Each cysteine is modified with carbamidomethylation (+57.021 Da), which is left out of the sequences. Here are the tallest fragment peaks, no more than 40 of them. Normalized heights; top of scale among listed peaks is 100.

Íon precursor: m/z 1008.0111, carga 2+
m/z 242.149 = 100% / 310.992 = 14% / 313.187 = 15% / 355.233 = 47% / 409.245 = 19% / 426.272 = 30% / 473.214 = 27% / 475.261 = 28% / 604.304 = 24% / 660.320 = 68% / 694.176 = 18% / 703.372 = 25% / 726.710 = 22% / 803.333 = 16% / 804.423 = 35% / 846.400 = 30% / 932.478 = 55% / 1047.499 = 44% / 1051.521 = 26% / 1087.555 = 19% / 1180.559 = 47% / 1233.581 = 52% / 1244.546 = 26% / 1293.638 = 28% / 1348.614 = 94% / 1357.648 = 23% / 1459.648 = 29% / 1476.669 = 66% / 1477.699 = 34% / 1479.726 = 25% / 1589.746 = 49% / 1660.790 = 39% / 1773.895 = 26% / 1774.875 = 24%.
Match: LQLALQDWDQTVETAQR (99%)
Mods: none
Calculated mass: 2014.0120 Da
Error: -2.1 ppm
Explained intensity: 61%
Bond coverage: 12 of 16
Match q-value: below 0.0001
From protein: Tetratricopeptide repeat protein 21B (TTC21B, Q7Z4L5)
Species: Homo sapiens
Measured neutral mass: 2014.008 Da
Residues whose order the peaks leave open: L1-Q2, T14-R17
Identified fragments:
475.261 → y4
604.304 → y5
703.372 → y6
804.423 → y7
932.478 → y8
1047.499 → y9
1233.581 → y10
1348.614 → y11
1476.669 → y12
1589.746 → y13
1660.790 → y14
242.149 → b2
355.233 → b3
426.272 → b4
1459.648 → y12-NH3
409.245 → b4-NH3
313.187 → internal QLA

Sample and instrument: Species: Homo sapiens. Recorded for this sample: material: retinal pigment epithelium, organelle-enriched fraction; clinical group: early AMD (Minnesota Grading System stage 2). Proteins were proteolysed with trypsin. Spectra were acquired on Orbitrap Fusion Lumos.